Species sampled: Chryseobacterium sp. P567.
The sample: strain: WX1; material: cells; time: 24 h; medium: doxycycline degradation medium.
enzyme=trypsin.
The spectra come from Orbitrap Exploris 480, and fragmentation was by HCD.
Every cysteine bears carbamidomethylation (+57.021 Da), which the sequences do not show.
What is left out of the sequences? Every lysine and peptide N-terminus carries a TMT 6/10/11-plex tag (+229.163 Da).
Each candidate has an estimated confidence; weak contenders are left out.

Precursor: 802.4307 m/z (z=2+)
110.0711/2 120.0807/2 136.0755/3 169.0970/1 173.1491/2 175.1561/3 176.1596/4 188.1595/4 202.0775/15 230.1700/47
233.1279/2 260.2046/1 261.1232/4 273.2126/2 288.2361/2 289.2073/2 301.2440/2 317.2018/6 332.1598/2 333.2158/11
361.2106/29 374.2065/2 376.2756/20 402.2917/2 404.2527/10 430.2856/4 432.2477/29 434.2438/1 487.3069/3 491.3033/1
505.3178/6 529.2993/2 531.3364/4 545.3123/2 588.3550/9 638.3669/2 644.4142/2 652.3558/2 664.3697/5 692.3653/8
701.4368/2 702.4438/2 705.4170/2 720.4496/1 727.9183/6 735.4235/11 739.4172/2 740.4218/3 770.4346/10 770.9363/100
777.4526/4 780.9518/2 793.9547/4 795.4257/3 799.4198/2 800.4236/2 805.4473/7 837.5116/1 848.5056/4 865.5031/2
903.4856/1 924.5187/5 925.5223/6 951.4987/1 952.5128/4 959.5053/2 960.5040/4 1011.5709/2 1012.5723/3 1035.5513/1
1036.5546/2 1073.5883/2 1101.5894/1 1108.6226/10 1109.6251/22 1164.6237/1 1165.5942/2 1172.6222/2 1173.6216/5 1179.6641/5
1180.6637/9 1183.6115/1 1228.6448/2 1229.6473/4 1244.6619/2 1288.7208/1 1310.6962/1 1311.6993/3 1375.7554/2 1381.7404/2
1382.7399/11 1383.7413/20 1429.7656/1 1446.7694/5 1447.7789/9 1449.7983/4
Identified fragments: 230.1700 is tag ion | 361.2106 is b1 | 432.2477 is b2 | 376.2756 is y1 | 333.2158 is a1 | 735.4235 is y4-CH4SO | 770.4346 is precursor-CH4SO(2+) | 1108.6226 is y7-CH4SO | 404.2527 is a2 | 588.3550 is y3-CH4SO | 692.3653 is b4 | 805.4473 is b5 | 505.3178 is y2 | 664.3697 is a4 | 924.5187 is a6 | 1179.6641 is y8-CH4SO | 952.5128 is b6 | 777.4526 is a5 | 848.5056 is y5-CH4SO | 136.0755 is Imm-Y | 487.3069 is y2-H2O | 800.4236 is y4 iso1 | 799.4198 is y4 | 374.2065 is internal PYI | 652.3558 is y3 | 529.2993 is b3 | 332.1598 is internal APY | 120.0807 is Imm-F | 1172.6222 is y7 | 1011.5709 is y6-CH4SO | 1036.5546 is b7-CH4SO iso1 | 1035.5513 is b7-CH4SO
Proposed sequence: MAPYIFM[+15.9949]EK (confidence 0.90)
PTMs: oxidation on M7 | Calculated mass: 1602.8556 Da | Precursor mass error: -5.4 ppm | Matched intensity: 44% | Stretches of unproven order: none